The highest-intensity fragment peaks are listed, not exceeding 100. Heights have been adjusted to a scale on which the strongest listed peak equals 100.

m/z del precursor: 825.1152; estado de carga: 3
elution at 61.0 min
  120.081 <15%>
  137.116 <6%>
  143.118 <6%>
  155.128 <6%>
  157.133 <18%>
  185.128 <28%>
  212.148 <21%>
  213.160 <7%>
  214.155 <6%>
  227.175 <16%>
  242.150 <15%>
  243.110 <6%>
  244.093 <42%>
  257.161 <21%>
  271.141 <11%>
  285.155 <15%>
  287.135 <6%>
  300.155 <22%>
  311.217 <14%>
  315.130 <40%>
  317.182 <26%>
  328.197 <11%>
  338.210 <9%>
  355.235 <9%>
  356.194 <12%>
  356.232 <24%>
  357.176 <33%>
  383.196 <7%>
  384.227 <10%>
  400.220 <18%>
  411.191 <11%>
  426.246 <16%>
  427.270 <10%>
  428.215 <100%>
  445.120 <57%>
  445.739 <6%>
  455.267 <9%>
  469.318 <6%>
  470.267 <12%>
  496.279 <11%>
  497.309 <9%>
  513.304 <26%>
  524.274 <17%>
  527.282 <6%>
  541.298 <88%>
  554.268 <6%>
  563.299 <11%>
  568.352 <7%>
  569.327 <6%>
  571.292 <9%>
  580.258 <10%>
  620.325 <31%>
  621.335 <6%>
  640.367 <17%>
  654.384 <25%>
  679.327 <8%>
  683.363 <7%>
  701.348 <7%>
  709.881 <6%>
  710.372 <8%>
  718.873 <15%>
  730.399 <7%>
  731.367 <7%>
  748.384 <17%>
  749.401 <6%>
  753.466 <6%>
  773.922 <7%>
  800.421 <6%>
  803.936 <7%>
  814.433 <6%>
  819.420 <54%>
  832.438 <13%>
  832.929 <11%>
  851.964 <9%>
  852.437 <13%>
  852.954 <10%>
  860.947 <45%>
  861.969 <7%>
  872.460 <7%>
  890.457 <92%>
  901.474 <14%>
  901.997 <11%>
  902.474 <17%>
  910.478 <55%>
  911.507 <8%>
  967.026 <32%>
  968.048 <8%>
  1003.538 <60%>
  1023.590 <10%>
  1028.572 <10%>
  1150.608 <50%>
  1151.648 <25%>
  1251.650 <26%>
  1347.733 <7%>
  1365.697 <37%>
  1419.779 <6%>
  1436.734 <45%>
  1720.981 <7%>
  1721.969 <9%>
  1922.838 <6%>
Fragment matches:
155.128 → y1 +K[Label:13C(6)15N(2)]
212.148 → y2 +G
311.217 → y3 +V
426.246 → y4 +D
563.299 → y5 +H
620.325 → y6 +G
748.384 → y7 +Q
819.420 → y8 +A
890.457 → y9 +A
445.739 → y9^2
1003.538 → y10 +I
1150.608 → y11 +F
1251.650 → y12 +T
1365.697 → y13 +N
683.363 → y13^2
1436.734 → y14 +A
718.873 → y14^2
803.936 → y16^2 +GI
832.438 → y17^2 +G
860.947 → y18^2 +G
910.478 → y19^2 +V
967.026 → y20^2 +I
185.128 → b2 +IA
300.155 → b3 +D
428.215 → b4 +Q
541.298 → b5 +L
654.384 → b6 +I
137.116 → y1-H2O
731.367 → y7-NH3
852.437 → y18-NH3^2
901.474 → y19-H2O^2
411.191 → b4-NH3
524.274 → b5-NH3
157.133 → a2
400.220 → a4
513.304 → a5
213.160 → int IV
214.155 → int QL-CO
227.175 → int LI
242.150 → int QL
244.093 → int DQ
271.141 → int AAQ
285.155 → int GGGI
287.135 → int ANT
315.130 → int ADQ
355.235 → int QLI
356.194 → int GIAN
357.176 → int DQL
384.227 → int IAAQ
120.081 → immonium F
Assignment: IADQLIVGGGIANTFIAAQGHDVGK[Label:13C(6)15N(2)]
Probability correct: 0.99
Could also be: none close
Mods: a heavy SILAC label on K25
Elemental formula: C103[13C]6H177N29[15N]2O34
Monoisotopic mass: 2472.3216 Da
Precursor error: +0.9 ppm
Explained intensity: 71%
Protein's organism: Escherichia coli
Precursor neutral mass: 2472.324 Da

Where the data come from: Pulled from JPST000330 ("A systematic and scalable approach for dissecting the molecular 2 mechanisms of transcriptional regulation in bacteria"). The biological material was derived from Escherichia coli. Digest: trypsin. Fragmentation by HCD; spectra measured on LTQ Orbitrap Elite.